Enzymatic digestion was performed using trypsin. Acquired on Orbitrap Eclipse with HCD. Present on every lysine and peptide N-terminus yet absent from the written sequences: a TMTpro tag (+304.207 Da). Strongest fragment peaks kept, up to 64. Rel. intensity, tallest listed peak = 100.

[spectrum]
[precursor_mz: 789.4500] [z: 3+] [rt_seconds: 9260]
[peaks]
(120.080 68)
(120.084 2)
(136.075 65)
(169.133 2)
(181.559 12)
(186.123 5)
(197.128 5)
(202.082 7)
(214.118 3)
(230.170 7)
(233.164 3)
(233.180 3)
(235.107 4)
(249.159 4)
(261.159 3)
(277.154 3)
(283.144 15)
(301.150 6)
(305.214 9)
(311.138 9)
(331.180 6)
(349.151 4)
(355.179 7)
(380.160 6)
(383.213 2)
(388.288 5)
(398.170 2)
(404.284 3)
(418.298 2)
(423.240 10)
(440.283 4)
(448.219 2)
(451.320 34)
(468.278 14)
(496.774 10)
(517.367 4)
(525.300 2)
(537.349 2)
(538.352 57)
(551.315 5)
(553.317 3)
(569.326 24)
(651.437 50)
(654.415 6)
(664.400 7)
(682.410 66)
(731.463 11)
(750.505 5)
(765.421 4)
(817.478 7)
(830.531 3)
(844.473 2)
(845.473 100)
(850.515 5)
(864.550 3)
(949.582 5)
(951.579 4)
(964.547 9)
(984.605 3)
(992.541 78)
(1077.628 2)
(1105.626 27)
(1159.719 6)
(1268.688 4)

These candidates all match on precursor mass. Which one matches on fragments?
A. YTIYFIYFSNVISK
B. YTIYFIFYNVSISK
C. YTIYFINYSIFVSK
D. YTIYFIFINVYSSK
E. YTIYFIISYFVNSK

Choice A (YTIYFIYFSNVISK). Matched b and y fragment ions: 13 for A, 10 for B, 9 for C, 8 for D and 8 for E.

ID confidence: 99%
Annotated peaks:
* 451.320 = y(1)+ +K
* 538.352 = y(2)+ +S
* 651.437 = y(3)+ +I
* 750.505 = y(4)+ +V
* 864.550 = y(5)+ +N
* 951.579 = y(6)+ +S
* 468.278 = b(1)+ +Y
* 569.326 = b(2)+ +T
* 682.410 = b(3)+ +I
* 845.473 = b(4)+ +Y
* 992.541 = b(5)+ +F
* 1105.626 = b(6)+ +I
* 1268.688 = b(7)+ +Y
* 551.315 = b(2)-H2O+
* 664.400 = b(3)-H2O+
* 440.283 = a(1)+
* 654.415 = a(3)+
* 817.478 = a(4)+
* 964.547 = a(5)+
* 1077.628 = a(6)+
* 186.123 = int. NV-CO
* 202.082 = int. SN
* 214.118 = int. NV
* 233.164 = int. FI-CO
* 235.107 = int. FS
* 249.159 = int. IY-CO
* 261.159 = int. FI
* 277.154 = int. IY
* 283.144 = int. YF-CO
* 301.150 = int. SNV
* 311.138 = int. YF
* 349.151 = int. FSN
* 380.160 = int. YFS-H2O
* 398.170 = int. YFS
* 448.219 = int. FSNV
* 120.080 = imm(F)
* 136.075 = imm(Y)
* 305.214 = intact tag